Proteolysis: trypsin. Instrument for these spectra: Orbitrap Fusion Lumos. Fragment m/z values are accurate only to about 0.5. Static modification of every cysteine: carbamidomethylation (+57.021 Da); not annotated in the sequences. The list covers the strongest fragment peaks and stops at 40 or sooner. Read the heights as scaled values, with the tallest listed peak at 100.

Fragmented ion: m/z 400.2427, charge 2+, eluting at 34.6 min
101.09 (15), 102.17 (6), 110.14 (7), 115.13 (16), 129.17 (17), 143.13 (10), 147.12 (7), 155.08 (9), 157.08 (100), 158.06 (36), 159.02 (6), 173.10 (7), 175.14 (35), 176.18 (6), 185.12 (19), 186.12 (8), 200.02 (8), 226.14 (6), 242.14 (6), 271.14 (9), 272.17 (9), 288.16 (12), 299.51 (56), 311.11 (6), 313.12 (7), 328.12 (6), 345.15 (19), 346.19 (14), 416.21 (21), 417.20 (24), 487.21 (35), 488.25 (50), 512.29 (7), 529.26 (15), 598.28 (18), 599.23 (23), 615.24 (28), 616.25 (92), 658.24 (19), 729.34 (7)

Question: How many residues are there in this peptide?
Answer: It has 8 residues.

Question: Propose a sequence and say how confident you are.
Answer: AIQAAGLR (near certain, 99%)

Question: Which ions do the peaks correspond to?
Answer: 157.08 [a2 or y1-H2O]; 175.14 [y1]; 185.12 [b2]; 271.14 [y2-NH3]; 288.16 [y2]; 313.12 [b3]; 328.12 [y3-NH3]; 345.15 [y3]; 416.21 [y4]; 487.21 [y5]; 512.29 [b6]; 598.28 [y6-NH3]; 615.24 [y6]

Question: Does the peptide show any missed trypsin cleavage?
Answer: None were missed.

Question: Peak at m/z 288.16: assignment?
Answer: The ion at m/z 288.16 is y2, corresponding to the last 2 residues (LR), charge 1+.

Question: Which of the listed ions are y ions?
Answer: y1, y2, y3, y4, y5 and y6.

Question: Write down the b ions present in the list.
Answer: b2, b3 and b6.